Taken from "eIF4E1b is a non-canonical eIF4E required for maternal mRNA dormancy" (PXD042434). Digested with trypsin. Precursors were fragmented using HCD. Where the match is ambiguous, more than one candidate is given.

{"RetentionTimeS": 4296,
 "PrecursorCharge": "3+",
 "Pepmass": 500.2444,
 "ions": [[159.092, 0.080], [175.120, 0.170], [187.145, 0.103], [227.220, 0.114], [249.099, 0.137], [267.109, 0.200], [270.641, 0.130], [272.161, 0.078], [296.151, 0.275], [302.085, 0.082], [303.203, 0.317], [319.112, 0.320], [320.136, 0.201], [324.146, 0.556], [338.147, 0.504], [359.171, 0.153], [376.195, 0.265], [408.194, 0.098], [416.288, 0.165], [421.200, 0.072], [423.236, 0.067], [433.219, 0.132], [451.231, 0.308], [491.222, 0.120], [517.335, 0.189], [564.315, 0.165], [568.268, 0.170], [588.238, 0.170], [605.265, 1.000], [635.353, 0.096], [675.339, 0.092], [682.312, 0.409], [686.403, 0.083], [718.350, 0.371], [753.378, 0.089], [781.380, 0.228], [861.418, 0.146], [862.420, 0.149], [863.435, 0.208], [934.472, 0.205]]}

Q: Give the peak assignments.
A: y5 at 605.265; b2 at 324.146; b5 at 682.312; y6 at 718.350; a2 at 296.151; y3 at 376.195; b6 at 781.380; b4 at 568.268; y5-NH3 at 588.238; y1 at 175.120; y3-NH3 at 359.171; y4 at 491.222; imm(W) at 159.092; b3 at 421.200

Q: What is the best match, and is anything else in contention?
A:
* HWPFNVINDNSR, high, 99%

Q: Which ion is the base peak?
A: The annotation at m/z 605.265 is y5, which stands for the last 5 residues (NDNSR), charge 1+.